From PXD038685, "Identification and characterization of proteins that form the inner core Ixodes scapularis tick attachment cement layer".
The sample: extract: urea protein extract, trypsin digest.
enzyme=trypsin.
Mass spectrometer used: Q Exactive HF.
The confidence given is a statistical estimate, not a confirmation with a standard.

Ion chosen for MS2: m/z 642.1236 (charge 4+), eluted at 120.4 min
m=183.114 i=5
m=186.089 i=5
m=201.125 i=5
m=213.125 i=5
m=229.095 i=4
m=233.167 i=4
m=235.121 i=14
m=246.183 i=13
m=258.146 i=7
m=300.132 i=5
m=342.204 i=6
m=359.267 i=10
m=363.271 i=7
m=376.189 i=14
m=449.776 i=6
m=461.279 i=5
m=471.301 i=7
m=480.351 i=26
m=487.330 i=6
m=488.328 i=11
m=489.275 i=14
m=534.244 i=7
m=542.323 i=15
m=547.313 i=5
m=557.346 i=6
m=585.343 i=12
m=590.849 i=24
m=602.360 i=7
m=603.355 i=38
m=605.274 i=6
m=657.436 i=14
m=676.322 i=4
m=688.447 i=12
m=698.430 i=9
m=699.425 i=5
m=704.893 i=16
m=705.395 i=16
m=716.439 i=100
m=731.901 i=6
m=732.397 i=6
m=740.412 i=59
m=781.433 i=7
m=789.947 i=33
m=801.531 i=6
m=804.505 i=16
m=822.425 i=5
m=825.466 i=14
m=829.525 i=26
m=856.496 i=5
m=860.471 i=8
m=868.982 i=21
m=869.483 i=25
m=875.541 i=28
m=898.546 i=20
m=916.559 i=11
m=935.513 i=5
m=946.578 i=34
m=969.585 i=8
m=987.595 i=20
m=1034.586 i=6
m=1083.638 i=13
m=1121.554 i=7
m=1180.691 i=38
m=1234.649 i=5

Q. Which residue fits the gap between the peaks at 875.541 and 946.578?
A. The interval measures 71.037 and matches alanine (A), residue mass 71.037.

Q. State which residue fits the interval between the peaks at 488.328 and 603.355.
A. The separation is 115.027, consistent with aspartate (D) at residue mass 115.027.

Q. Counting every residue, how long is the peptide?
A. The peptide has 24 residues.

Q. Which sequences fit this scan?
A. KVFLDLLSAVANNPHAAFGLQLVK
Reliability: firm, 99%
Other possibilities: -

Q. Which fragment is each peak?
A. 246.183 = y2, 359.267 = y3, 487.330 = y4, 657.436 = y6, 804.505 = y7, 875.541 = y8, 946.578 = y9, 1083.638 = y10, 542.323 = y10^2, 1180.691 = y11, 590.849 = y11^2, 704.893 = y13^2, 740.412 = y14^2, 789.947 = y15^2, 825.466 = y16^2, 868.982 = y17^2, 488.328 = b4, 603.355 = b5, 716.439 = b6, 829.525 = b7, 916.559 = b8, 987.595 = b9, 731.901 = y14-17^2, 781.433 = y15-17^2, 860.471 = y17-17^2, 471.301 = b4-17, 585.343 = b5-18, 698.430 = b6-18, 898.546 = b8-18, 449.776 = b8-18^2, 969.585 = b9-18, 688.447 = a6, 801.531 = a7, 183.114 = LS-18 internal, 186.089 = AN internal, 201.125 = LS internal, 229.095 = NN internal, 235.121 = PH internal, 258.146 = SAV internal, 300.132 = ANN internal, 342.204 = LDL internal, 376.189 = FLD internal, 489.275 = FLDL internal, 705.395 = y13^2 isotope, 732.397 = y14-17^2 isotope, 869.483 = y17^2 isotope

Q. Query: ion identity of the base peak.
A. m/z 716.439: b6, the first 6 residues (KVFLDL), charge 1+.

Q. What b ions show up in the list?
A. b4, b5, b6, b7, b8 and b9.